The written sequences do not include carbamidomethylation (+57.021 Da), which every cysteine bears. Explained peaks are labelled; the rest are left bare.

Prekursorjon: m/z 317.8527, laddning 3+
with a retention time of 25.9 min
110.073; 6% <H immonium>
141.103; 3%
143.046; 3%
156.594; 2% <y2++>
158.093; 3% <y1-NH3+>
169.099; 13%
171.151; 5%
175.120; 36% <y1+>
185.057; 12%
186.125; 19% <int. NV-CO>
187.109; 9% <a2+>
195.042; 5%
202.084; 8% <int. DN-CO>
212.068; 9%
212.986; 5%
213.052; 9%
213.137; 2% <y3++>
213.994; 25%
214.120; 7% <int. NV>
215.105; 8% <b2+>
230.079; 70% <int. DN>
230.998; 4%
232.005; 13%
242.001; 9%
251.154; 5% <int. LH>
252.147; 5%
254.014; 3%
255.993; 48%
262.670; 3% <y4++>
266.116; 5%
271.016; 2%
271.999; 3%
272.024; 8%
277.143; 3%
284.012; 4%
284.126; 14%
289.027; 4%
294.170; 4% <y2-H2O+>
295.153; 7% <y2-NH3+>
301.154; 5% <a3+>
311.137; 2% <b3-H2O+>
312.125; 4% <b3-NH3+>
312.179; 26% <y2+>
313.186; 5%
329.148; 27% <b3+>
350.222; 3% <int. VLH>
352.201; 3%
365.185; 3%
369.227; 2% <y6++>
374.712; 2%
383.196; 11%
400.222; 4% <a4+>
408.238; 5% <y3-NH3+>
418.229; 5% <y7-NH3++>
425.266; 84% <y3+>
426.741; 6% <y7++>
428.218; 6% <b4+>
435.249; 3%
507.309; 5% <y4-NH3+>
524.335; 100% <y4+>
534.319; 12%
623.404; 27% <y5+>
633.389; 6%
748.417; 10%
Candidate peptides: {"VDNVVLHR": "secure"}
Formula: C41H70N14O12
Theoretical neutral mass: 950.5298 Da
Error: +6.8 ppm
Explained intensity: 65%
Source protein: Myotubularin-related protein 9 (MTMR9, Q96QG7)
Location: 12-19
Organism: Homo sapiens

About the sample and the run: Sample source (organism): Homo sapiens. Proteins were proteolysed with trypsin. Ion dissociation was performed by HCD.